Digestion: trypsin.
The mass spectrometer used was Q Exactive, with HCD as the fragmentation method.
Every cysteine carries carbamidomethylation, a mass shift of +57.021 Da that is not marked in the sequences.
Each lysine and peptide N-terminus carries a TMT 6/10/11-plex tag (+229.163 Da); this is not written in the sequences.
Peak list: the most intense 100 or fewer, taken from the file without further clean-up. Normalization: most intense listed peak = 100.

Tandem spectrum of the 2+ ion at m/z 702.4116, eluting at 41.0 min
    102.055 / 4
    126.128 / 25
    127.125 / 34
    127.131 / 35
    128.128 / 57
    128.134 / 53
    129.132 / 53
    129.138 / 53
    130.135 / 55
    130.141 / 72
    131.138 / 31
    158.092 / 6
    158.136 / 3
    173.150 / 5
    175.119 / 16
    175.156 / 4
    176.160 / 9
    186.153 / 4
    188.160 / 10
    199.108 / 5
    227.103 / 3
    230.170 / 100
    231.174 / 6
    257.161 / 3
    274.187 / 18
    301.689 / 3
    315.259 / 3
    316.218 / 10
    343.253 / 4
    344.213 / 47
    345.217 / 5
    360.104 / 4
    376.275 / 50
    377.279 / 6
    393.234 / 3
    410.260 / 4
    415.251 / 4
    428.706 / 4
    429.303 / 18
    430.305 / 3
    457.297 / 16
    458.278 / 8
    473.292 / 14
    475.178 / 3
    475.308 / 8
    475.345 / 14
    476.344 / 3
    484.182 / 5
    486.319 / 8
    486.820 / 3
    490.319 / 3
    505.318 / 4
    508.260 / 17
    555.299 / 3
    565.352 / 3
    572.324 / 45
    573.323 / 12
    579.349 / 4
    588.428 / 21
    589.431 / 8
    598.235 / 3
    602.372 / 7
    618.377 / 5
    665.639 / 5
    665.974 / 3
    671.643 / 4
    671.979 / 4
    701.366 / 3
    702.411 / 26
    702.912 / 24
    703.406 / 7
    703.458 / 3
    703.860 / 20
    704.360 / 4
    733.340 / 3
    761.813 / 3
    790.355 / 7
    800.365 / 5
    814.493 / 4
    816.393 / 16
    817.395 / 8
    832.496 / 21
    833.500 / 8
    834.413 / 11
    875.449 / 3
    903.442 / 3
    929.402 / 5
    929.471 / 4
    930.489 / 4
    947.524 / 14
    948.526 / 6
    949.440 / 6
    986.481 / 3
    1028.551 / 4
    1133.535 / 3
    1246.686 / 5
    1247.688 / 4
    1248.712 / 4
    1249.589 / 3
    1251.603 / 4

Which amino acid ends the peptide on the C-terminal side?
It is lysine (K).

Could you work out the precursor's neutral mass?
Neutral mass = 2 × (m/z − 1.00728) = 1402.809 Da.

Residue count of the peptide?
8 amino acid residues.

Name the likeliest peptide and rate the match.
NIN(+0.98)EDIVK, probability 0.99

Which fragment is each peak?
imm. E (102.06); reporter (126.13); reporter (127.13); reporter (127.13); reporter (128.13); reporter (128.13); reporter (129.13); reporter (129.14); reporter (130.14); reporter (130.14); reporter (131.14); whole tag (230.17); whole tag 13C (231.17); a1 (316.22); b1 (344.21); b1 13C (345.22); internal N(+0.98)ED (360.10); y1 (376.28); y1 13C (377.28); a2 (429.30); a2 13C (430.31); b2 (457.30); y2 (475.35); y2 13C (476.34); b3-NH3 (555.30); b3 (572.32); b3 13C (573.32); y3 (588.43); y3 13C (589.43); precursor++ (702.41); precursor++ 13C (702.91); y5-H2O (814.49); b5 (816.39); b5 13C (817.40); y5 (832.50); y5 13C (833.50); b6 (929.47); y6 (947.52); y6 13C (948.53); b7 (1028.55)

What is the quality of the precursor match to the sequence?
Referenced to the computed m/z of 702.4109, the error is +0.9 ppm.

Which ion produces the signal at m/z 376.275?
m/z 376.275 is labelled y1, which refers to the last residue (K), charge 1+.

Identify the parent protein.
Caveolin-3 (Cav3, P51637), residues 31 to 38.